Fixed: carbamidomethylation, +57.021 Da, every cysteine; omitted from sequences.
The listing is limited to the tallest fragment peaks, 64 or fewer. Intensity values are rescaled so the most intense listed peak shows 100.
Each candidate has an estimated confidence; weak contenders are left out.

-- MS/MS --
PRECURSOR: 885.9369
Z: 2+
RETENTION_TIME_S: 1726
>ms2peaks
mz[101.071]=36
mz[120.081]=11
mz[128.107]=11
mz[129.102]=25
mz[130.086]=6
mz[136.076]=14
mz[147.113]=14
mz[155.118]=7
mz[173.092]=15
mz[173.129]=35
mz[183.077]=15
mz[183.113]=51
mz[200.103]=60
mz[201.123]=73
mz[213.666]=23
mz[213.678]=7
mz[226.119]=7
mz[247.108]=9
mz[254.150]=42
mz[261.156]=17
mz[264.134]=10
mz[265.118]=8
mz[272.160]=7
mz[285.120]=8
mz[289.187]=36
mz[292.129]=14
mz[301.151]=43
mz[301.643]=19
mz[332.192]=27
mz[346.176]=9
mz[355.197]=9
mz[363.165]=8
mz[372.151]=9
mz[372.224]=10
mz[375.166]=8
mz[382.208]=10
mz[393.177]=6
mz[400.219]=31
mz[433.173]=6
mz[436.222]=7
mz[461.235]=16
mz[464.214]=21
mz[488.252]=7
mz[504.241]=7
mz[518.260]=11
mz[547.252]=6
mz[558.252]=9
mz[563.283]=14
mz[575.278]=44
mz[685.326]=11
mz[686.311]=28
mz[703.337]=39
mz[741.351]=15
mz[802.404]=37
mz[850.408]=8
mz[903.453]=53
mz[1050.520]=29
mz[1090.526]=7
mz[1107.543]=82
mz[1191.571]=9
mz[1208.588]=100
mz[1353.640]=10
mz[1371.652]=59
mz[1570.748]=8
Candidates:
- VTAQYTGFTVQNEANK | very high
Mods: none; Molecular formula: C77H119N21O27; Calculated monoisotopic mass: 1769.8584 Da; Precursor error: +0.5 ppm; Intensity explained: 86%; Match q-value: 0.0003
Peak assignments: 147.113 = y1+ +K; 261.156 = y2+ +N; 332.192 = y3+ +A; 461.235 = y4+ +E; 575.278 = y5+ +N; 703.337 = y6+ +Q; 802.404 = y7+ +V; 903.453 = y8+ +T; 1050.520 = y9+ +F; 1107.543 = y10+ +G; 1208.588 = y11+ +T; 1371.652 = y12+ +Y; 1570.748 = y14+ +AQ; 201.123 = b2+ +VT; 272.160 = b3+ +A; 400.219 = b4+ +Q; 563.283 = b5+ +Y; 129.102 = y1-H2O+; 130.086 = y1-NH3+; 558.252 = y5-NH3+; 685.326 = y6-H2O+; 686.311 = y6-NH3+; 1191.571 = y11-NH3+; 1353.640 = y12-H2O+; 741.351 = y13-H2O++; 183.113 = b2-H2O+; 254.150 = b3-H2O+; 382.208 = b4-H2O+; 850.408 = b8-H2O+; 173.129 = a2+; 372.224 = a4+; 173.092 = internal TA; 200.103 = internal AQ; 247.108 = internal YT-H2O; 264.134 = internal QY-CO; 265.118 = internal YT; 292.129 = internal QY; 301.151 = internal TAQ; 363.165 = internal AQY; 372.151 = internal QNE; 375.166 = internal QYT-H2O; 393.177 = internal QYT; 464.214 = internal TAQY; 101.071 = immonium Q; 120.081 = immonium F; 136.076 = immonium Y

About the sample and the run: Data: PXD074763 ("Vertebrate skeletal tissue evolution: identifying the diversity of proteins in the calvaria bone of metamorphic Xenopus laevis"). The sample was obtained from Xenopus laevis. Recorded for this sample: material: calvaria bone (frontoparietal); time: stage NF60 (metamorphic tadpole). The enzyme used for digestion was trypsin. Peptides were fragmented with HCD and the spectra were recorded on Q Exactive HF-X.